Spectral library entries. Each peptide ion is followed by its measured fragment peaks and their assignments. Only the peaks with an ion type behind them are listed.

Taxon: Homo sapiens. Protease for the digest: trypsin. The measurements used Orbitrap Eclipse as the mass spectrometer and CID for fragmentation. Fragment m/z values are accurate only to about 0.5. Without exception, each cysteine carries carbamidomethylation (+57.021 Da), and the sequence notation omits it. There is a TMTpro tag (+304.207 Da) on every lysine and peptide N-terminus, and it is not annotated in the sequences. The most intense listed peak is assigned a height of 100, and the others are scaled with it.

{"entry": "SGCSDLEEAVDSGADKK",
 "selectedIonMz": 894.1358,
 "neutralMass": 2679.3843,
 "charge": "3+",
 "peaks": [[392.39, 9, "b1"], [442.39, 51, "y2²⁺"], [451.29, 31, "y1"], [564.04, 9, "y5²⁺"], [607.47, 100, "y6²⁺"], [664.91, 20, "y7²⁺"], [714.52, 9, "y8²⁺"], [750.02, 12, "y9²⁺"], [811.44, 56, "b5"], [812.52, 8, "b5 M+1"], [814.78, 9, "y10²⁺"], [883.89, 14, "y2"], [924.58, 31, "b6"], [935.64, 19, "y12²⁺"], [998.82, 13, "y3"], [1053.70, 30, "b7"], [1054.69, 11, "b7 M+1"], [1109.00, 8, "y5-H2O"], [1115.82, 25, "b16²⁺"], [1126.88, 16, "y5"], [1182.73, 36, "b8"], [1213.96, 28, "y6"], [1214.94, 9, "y6 M+1"], [1253.97, 43, "b9"], [1254.77, 16, "b9 M+1"], [1329.03, 30, "y7"], [1352.73, 28, "b10"], [1353.59, 9, "b10 M+1"], [1467.95, 97, "b11"], [1468.83, 18, "b11 M+1"], [1683.07, 8, "b14"], [1798.11, 39, "b15"], [1799.11, 10, "b15 M+1"]]}
Assignment confidence: secure, 99%

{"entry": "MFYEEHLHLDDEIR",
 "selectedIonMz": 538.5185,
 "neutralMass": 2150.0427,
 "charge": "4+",
 "peaks": [[288.23, 26, "y2"], [380.74, 17, "y6²⁺"], [417.32, 13, "y3"], [436.43, 69, "b1"], [449.27, 19, "y7²⁺"], [505.88, 23, "y8²⁺"], [523.73, 36, "y12³⁺"], [532.42, 20, "y4"], [571.47, 15, "b6²⁺"], [574.37, 36, "y9²⁺"], [583.40, 100, "b2"], [622.09, 33, "b12³⁺"], [638.95, 45, "y10²⁺"], [647.42, 39, "y5"], [696.41, 69, "b8²⁺"], [703.52, 98, "y11²⁺"], [746.47, 33, "b3"], [760.51, 18, "y6"], [785.05, 69, "y12²⁺"], [858.52, 14, "y13²⁺"], [897.64, 15, "y7"]]}
Assignment confidence: secure, 99%